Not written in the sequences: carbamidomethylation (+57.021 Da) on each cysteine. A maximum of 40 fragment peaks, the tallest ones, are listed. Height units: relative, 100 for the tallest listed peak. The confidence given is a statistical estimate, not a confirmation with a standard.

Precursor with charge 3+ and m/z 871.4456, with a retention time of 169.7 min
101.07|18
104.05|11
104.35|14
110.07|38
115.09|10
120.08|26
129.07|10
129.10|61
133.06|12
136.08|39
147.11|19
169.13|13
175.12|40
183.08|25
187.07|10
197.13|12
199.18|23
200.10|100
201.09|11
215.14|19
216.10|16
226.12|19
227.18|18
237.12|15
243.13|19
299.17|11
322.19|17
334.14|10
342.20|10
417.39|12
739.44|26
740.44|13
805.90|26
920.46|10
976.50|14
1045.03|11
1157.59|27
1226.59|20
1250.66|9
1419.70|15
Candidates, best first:
* AQVPQHLLDIRDPAQSYSAAEFR | strong
Modifications: none | Elemental formula: C115H178N34O36 | Theoretical neutral mass: 2611.3143 Da | Matched intensity: 64% | Protein: tRNA dimethylallyltransferase (miaA, Q7U383) | Location: 57-79 | Order not shown by the fragments: A1-Q2, P4-Q5, L7-D9, I10-D12, P13-A20
Peak labels:
* 101.07 = imm Q
* 110.07 = imm H
* 120.08 = imm F
* 136.08 = imm Y
* 169.13 = int(VP-CO)
* 175.12 = y1
* 183.08 = b2-NH3
* 197.13 = int(VP)
* 199.18 = int(LL-CO)
* 200.10 = b2
* 201.09 = int(AE)
* 216.10 = int(QS)
* 226.12 = y3++
* 227.18 = int(LL)
* 299.17 = b3
* 322.19 = y2
* 342.20 = int(LLD)
* 805.90 = y14++
* 976.50 = y17++
* 1045.03 = y18++
* 1157.59 = y20++
* 1226.59 = y11

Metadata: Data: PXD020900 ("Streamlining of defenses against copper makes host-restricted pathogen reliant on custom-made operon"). The origin of the sample is Bordetella bronchiseptica. Experimental condition: material: cells; medium: Stainer-Scholte medium. Proteins were subjected to digestion with trypsin. The instrument was Q Exactive.